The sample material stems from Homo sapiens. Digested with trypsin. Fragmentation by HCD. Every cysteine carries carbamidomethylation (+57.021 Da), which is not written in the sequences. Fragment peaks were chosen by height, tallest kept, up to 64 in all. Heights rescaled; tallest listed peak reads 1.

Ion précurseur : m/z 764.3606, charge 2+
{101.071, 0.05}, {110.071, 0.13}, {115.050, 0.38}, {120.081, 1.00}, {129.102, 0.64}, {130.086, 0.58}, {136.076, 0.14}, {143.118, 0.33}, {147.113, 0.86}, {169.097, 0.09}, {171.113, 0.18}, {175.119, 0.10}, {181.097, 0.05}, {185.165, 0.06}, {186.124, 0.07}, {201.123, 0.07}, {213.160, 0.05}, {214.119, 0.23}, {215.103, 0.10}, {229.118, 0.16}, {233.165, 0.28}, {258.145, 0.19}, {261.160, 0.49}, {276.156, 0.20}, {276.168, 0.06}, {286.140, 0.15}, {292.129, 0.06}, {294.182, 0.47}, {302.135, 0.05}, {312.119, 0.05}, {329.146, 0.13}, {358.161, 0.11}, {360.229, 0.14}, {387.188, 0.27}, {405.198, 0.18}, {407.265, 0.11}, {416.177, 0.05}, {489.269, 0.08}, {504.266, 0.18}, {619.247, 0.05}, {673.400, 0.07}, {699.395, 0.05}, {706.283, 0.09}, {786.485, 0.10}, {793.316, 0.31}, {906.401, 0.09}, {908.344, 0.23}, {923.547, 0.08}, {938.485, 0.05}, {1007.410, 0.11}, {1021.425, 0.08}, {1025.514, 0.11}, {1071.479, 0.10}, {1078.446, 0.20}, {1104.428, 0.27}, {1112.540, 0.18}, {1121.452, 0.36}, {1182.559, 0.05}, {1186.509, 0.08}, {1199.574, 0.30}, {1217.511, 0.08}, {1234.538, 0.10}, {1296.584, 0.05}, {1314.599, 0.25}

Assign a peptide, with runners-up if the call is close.
* [Carbamyl]-AVDSSSMREDLFK (0.99)

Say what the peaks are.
{"115.050": "b1+", "120.081": "imm. F", "129.102": "y1-H2O+", "130.086": "y1-NH3+", "147.113": "y1+", "186.124": "a2+", "201.123": "int DL-CO", "214.119": "b2+", "215.103": "int VD", "229.118": "int DL", "233.165": "int LF-CO", "261.160": "int LF", "276.168": "y2-H2O+", "294.182": "y2+", "302.135": "int VDS", "329.146": "b3+", "358.161": "int EDL", "407.265": "y3+", "416.177": "b4+", "938.485": "y7+", "1025.514": "y8+", "1104.428": "b10-NH3+", "1112.540": "y9+", "1121.452": "b10+", "1199.574": "y10+", "1217.511": "b11-NH3+", "1234.538": "b11+", "1296.584": "y11-H2O+", "1314.599": "y11+"}

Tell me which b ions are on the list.
b1, b2, b3, b4, b10 and b11.

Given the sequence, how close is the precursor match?
Referenced to the computed m/z of 764.3590, the error is +2.1 ppm.